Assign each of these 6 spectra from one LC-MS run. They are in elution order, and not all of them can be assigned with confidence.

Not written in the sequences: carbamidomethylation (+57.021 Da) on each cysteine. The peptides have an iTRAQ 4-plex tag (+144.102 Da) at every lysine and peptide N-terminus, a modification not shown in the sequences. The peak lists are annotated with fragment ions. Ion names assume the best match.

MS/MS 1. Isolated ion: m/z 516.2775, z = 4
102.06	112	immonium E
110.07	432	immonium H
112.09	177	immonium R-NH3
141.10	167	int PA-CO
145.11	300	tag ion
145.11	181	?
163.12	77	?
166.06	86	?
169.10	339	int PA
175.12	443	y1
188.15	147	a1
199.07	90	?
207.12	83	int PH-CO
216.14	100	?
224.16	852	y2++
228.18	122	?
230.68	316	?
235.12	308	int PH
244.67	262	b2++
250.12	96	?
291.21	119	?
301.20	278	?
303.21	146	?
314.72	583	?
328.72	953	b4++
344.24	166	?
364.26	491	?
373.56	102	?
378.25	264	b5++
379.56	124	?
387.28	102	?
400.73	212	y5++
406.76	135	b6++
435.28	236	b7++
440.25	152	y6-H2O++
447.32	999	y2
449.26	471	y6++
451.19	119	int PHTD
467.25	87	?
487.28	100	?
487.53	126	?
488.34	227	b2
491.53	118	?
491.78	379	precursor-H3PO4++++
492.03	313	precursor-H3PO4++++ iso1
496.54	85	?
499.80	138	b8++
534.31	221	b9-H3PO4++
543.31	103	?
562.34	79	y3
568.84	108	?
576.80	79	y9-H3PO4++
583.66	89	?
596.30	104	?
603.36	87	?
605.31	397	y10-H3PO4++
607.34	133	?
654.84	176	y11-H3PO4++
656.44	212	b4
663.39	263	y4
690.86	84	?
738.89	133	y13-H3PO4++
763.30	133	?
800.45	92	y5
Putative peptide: AKPAVGGES[+79.9663]PHTDKR, high, 99%
Chemical formula: C77[13C]9H145N25[15N]3O28P; Cleavages seen: 12 of 14; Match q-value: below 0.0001; Order taken from the database: A1-K2, P3-A4

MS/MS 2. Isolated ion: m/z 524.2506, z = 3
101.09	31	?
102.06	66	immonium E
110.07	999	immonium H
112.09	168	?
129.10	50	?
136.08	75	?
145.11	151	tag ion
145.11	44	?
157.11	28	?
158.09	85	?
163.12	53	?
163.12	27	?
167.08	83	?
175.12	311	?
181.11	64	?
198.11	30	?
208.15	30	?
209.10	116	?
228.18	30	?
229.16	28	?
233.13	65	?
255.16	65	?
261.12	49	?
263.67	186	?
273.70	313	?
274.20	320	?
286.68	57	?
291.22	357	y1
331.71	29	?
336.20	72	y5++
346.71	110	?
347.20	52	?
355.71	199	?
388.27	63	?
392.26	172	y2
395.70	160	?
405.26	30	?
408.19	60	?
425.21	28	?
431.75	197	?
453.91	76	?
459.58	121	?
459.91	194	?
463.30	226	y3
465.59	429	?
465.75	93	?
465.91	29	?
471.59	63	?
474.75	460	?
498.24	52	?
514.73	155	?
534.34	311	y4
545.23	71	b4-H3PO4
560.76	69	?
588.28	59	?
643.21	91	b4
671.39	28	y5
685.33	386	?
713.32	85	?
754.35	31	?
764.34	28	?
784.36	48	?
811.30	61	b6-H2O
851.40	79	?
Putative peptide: SS[+79.9663]EDVSAHAATK, medium, 70%; or S[+79.9663]SEDVSAHAATK, very low, 30%

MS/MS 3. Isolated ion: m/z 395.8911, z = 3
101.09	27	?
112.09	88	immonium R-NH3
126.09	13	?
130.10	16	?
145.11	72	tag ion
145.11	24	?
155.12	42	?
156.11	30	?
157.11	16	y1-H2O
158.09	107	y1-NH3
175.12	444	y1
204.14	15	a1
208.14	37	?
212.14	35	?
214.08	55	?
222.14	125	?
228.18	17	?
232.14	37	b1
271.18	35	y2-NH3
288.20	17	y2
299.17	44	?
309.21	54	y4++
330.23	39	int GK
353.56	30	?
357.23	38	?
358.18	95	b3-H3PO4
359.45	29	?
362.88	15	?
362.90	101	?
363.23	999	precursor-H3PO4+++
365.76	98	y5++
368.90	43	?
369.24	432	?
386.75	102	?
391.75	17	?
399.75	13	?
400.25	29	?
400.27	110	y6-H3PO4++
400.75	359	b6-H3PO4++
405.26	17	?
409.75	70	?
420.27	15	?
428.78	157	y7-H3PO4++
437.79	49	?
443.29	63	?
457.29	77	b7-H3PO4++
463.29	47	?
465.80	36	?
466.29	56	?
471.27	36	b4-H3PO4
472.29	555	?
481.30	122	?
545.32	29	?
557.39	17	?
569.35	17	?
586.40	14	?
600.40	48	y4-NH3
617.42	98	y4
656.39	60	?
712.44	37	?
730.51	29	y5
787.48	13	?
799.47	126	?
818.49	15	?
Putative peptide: SGS[+79.9663]LGKIR, high, 98%
Chemical formula: C42[13C]6H89N14[15N]2O16P; Cleavages seen: 5 of 7; Order taken from the database: G2-S3, G5-K6

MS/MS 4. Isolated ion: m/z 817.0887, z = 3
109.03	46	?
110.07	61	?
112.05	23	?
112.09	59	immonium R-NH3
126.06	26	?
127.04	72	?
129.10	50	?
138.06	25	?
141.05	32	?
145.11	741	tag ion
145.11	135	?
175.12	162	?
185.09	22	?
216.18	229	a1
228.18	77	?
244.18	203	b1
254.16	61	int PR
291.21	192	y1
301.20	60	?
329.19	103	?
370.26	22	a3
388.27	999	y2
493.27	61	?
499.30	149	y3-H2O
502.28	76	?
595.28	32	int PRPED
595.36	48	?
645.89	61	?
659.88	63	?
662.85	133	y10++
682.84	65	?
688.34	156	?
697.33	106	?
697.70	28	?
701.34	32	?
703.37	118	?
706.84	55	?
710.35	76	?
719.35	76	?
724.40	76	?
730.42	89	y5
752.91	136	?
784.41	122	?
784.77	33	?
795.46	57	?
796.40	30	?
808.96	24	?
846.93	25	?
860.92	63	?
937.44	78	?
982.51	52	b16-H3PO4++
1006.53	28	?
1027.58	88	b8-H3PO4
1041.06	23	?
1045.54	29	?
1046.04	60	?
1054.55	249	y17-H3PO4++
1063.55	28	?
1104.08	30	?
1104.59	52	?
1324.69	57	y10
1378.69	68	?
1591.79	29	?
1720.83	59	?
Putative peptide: VPGNSSKS[+79.9663]PRPEDNVEPK, medium, 70%; or VPGNS[+79.9663]SKSPRPEDNVEPK, very low, 10%; or VPGNSS[+79.9663]KSPRPEDNVEPK, very low, 5%

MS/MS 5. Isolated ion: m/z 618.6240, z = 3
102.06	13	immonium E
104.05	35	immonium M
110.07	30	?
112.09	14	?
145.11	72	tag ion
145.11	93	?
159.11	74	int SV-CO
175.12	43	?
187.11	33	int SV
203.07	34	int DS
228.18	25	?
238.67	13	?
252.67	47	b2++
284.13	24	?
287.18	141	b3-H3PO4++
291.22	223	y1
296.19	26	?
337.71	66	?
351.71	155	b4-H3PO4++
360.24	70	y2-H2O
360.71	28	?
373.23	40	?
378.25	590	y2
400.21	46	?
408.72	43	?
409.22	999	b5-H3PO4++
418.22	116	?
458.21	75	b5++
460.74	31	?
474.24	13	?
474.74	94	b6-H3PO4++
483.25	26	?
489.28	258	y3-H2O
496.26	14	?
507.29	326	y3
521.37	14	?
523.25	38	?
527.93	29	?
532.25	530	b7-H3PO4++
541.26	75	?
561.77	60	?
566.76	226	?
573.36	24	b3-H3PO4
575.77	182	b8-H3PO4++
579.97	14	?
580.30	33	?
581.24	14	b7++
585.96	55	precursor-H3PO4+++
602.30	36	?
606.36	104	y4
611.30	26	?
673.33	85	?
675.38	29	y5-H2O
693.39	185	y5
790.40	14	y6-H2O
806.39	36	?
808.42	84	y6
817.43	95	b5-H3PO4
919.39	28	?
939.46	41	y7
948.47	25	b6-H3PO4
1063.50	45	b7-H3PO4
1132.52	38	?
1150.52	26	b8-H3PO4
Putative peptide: SKS[+79.9663]EDMDSVESK, medium, 80%; or S[+79.9663]KSEDMDSVESK, very low, 15%

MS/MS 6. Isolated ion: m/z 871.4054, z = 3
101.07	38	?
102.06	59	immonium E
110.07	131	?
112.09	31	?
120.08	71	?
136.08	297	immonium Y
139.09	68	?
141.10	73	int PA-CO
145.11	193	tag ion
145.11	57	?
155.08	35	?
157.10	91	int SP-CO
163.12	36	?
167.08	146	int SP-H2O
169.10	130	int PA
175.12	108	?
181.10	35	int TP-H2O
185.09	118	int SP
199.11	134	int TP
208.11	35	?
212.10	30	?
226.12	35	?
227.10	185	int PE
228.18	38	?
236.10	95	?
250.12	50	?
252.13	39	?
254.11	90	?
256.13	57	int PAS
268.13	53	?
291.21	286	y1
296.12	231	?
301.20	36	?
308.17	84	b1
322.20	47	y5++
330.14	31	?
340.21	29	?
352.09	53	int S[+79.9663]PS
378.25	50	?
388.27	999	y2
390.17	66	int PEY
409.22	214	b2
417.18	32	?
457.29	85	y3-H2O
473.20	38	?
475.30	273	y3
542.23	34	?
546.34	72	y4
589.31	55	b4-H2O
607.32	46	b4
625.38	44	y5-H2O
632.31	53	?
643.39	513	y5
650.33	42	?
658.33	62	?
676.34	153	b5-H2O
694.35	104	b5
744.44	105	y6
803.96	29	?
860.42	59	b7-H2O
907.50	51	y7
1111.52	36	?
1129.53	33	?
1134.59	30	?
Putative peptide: YTPTSPSYS[+79.9663]PSSPEYTPASPK, very low, 35%; or YTPTSPSYSPSS[+79.9663]PEYTPASPK, very low, 25%; or YTPTSPS[+79.9663]YSPSSPEYTPASPK, very low, 20%; or YTPTSPSY[+79.9663]SPSSPEYTPASPK, very low, 5%

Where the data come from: The sample material stems from Mus musculus. The proteins were cleaved with trypsin. Spectra from Q Exactive.